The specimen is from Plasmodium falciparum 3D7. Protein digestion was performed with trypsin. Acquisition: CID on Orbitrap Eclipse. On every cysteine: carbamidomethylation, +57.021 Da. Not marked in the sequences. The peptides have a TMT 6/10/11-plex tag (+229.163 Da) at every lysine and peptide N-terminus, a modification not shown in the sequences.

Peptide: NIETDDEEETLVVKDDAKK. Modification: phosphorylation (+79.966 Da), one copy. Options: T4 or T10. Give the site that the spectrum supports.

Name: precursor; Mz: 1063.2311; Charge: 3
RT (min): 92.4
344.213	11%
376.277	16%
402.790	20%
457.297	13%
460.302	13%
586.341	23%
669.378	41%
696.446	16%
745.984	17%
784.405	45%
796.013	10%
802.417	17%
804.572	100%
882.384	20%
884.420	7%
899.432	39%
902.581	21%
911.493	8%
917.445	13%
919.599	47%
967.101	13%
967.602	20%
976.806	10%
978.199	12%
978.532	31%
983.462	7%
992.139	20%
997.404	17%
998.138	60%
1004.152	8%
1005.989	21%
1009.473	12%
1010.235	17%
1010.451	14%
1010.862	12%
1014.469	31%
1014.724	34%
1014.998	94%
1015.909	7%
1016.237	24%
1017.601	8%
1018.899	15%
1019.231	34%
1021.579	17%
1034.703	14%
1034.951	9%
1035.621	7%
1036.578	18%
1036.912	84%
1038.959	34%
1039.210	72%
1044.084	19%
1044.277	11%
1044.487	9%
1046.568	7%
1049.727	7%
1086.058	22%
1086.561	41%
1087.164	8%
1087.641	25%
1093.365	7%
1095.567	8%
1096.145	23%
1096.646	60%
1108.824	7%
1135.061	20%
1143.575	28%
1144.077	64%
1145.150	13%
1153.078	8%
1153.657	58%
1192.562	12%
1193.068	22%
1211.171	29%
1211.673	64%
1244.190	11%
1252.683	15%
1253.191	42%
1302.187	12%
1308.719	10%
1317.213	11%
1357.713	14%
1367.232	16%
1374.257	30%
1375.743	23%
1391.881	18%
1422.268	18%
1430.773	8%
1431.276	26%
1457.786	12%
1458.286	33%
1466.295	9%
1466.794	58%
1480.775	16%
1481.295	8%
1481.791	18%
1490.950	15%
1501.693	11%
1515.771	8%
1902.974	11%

What is seen for y13^2 at 1096.145, y14^2 at 1153.657 and y15^2 at 1211.171 fits T4 and does not fit T10. Assigned site T4: NIET(+79.97)DDEEETLVVKDDAKK.

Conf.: 99%
Assignments: 344.213 is b1; 376.277 is y1; 402.790 is y3^2; 457.297 is b2; 460.302 is y4^2; 586.341 is b3; 669.378 is b4-H3PO4; 696.446 is y6^2; 745.984 is y7^2; 784.405 is b5-H3PO4; 804.572 is y3; 882.384 is b5; 899.432 is b6-H3PO4; 902.581 is y10^2; 919.599 is y4; 967.101 is y11^2; 967.602 is y11^2+i; 997.404 is b6; 1017.601 is y5-NH3; 1086.058 is b15-H3PO4^2; 1086.561 is b15-H3PO4^2+i; 1096.145 is y13^2; 1143.575 is b16-H3PO4^2; 1144.077 is b16-H3PO4^2+i; 1145.150 is y14-NH3^2; 1153.657 is y14^2; 1192.562 is b16^2; 1193.068 is b16^2+i; 1211.171 is y15^2; 1211.673 is y15^2+i; 1252.683 is y16-H3PO4^2; 1253.191 is y16-H3PO4^2+i; 1317.213 is y17-H3PO4^2; 1357.713 is b18-H3PO4^2; 1391.881 is y6; 1490.950 is y7